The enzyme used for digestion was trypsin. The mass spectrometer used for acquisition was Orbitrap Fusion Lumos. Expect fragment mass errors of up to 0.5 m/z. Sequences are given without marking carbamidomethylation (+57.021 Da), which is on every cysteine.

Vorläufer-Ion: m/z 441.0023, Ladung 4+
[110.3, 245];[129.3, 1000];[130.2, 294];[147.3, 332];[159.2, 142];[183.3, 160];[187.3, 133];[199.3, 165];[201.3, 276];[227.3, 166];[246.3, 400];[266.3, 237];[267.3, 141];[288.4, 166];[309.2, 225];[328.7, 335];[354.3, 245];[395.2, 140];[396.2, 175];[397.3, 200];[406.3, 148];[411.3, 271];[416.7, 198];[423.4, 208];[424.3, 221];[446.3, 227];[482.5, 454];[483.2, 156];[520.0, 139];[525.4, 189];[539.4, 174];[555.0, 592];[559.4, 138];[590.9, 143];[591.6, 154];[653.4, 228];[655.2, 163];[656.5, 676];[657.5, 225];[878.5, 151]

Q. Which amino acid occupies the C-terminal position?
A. K = lysine.

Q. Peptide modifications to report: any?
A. No.

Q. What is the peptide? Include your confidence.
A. VSEHKPEAVKPLAEVK
ID confidence: 0.99

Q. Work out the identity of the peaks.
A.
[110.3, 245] [immonium H];[129.3, 1000] [y1-H2O];[130.2, 294] [?];[147.3, 332] [y1];[159.2, 142] [a2];[183.3, 160] [?];[187.3, 133] [b2];[199.3, 165] [?];[201.3, 276] [?];[227.3, 166] [b4^2];[246.3, 400] [y2];[266.3, 237] [?];[267.3, 141] [?];[288.4, 166] [?];[309.2, 225] [?];[328.7, 335] [y6^2];[354.3, 245] [?];[395.2, 140] [?];[396.2, 175] [?];[397.3, 200] [?];[406.3, 148] [?];[411.3, 271] [?];[416.7, 198] [?];[423.4, 208] [?];[424.3, 221] [?];[446.3, 227] [y4];[482.5, 454] [?];[483.2, 156] [?];[520.0, 139] [?];[525.4, 189] [?];[539.4, 174] [?];[555.0, 592] [y15^3];[559.4, 138] [y5];[590.9, 143] [y11^2];[591.6, 154] [?];[653.4, 228] [?];[655.2, 163] [y12^2];[656.5, 676] [y6];[657.5, 225] [y6 iso1];[878.5, 151] [b8]

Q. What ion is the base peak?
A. m/z 129.3 is assigned as y1-H2O, that is, the last residue (K), charge 1+ after loss of water.

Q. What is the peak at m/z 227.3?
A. m/z 227.3 = b4^2; the first 4 residues (VSEH), charge 2+.

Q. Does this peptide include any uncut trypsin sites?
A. None present.

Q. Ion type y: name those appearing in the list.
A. y1, y2, y4, y5, y6, y11, y12 and y15.